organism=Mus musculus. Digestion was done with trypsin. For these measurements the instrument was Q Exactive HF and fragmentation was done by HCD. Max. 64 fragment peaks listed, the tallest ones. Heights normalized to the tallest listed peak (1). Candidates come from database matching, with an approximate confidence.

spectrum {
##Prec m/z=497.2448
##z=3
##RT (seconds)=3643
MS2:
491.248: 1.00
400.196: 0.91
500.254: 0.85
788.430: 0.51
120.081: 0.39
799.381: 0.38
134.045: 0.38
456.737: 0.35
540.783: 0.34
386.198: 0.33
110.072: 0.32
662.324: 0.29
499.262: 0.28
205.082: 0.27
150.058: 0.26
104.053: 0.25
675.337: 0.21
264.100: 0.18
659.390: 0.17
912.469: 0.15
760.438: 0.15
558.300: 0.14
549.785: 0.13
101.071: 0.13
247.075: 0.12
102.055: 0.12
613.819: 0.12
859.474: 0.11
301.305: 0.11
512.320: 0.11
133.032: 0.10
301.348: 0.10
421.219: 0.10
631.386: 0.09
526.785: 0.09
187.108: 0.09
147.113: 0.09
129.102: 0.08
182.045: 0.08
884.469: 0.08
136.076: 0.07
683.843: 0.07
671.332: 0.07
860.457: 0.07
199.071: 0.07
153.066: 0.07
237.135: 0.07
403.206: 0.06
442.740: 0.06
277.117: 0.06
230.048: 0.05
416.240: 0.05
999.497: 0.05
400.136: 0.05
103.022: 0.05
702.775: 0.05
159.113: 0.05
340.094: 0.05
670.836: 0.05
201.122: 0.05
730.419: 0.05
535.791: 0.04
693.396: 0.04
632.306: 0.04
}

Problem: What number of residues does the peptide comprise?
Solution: The peptide has 12 residues.

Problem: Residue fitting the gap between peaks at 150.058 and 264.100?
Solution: Gap of 114.042 observed, consistent with residue mass 114.043 for asparagine (N).

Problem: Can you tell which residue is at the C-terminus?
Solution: M, that is, methionine.

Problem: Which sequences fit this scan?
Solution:
  NRLDYHISVQNM (prob. 99%)

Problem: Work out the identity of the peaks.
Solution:
- 101.071: Imm-Q
- 104.053: Imm-M
- 110.072: Imm-H
- 136.076: Imm-Y
- 150.058: y1
- 159.113: internal-SV-CO
- 187.108: internal-SV
- 201.122: internal-IS
- 247.075: y2-NH3
- 264.100: y2
- 400.196: b6++
- 456.737: b7++
- 491.248: prec-H2O+++
- 499.262: b4
- 500.254: b8++
- 540.783: b9-H2O++
- 549.785: b9++
- 613.819: b10++
- 662.324: b5
- 670.836: b11++
- 671.332: b11++ isotope
- 799.381: b6
- 884.469: a7
- 912.469: b7
- 999.497: b8